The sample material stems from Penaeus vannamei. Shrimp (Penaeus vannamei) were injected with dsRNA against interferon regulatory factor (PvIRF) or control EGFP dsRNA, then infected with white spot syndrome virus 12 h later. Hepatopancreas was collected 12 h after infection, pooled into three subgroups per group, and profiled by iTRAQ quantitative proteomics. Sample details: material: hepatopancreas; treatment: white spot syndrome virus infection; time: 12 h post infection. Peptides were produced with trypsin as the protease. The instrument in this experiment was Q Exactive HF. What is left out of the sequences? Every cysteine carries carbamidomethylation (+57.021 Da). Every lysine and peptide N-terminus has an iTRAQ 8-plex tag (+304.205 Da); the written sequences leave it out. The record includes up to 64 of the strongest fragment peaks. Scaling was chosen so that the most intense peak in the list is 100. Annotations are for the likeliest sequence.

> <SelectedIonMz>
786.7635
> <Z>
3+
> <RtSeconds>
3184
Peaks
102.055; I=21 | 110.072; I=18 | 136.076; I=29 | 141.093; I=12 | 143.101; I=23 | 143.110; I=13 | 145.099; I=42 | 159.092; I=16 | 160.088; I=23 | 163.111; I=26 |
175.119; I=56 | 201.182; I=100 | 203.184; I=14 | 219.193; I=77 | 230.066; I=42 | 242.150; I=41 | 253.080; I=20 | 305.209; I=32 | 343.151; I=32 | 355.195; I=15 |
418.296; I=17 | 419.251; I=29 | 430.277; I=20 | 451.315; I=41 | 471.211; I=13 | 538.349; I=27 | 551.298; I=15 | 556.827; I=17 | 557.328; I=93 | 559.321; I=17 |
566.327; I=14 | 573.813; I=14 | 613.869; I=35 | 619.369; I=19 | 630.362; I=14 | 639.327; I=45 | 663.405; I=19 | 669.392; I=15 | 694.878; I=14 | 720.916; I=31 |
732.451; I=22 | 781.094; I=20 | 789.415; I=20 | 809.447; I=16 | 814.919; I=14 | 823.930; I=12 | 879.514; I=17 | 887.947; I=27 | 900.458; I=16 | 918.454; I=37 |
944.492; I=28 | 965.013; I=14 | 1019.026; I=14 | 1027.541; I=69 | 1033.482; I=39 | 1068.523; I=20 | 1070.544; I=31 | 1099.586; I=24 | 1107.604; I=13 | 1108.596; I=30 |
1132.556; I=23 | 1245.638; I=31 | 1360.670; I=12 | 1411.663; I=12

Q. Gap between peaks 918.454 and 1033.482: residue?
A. The residue matching the gap of 115.028 is aspartate (D), residue mass 115.027.

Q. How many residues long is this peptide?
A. 15 residues in total.

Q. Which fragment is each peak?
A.
102.055  imm. E
175.119  y1+
419.251  b1+
430.277  y4+
557.328  b4++
559.321  y5+
566.327  b2+
613.869  b5++
663.405  b6++
720.916  b7++
781.094  prec-NH3+++
789.415  y7+
900.458  y8-H2O+
918.454  y8+
965.013  b11++
1033.482  y9+
1132.556  y10+
1245.638  y11+
1360.670  y12+

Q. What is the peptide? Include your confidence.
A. NFKDLVDETEELAAR, 99%

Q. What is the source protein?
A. cyclin-dependent kinase (C7M84_021843, A0A3R7MFK9), residues 674 to 688 (not unique: other genes encoding it, 1).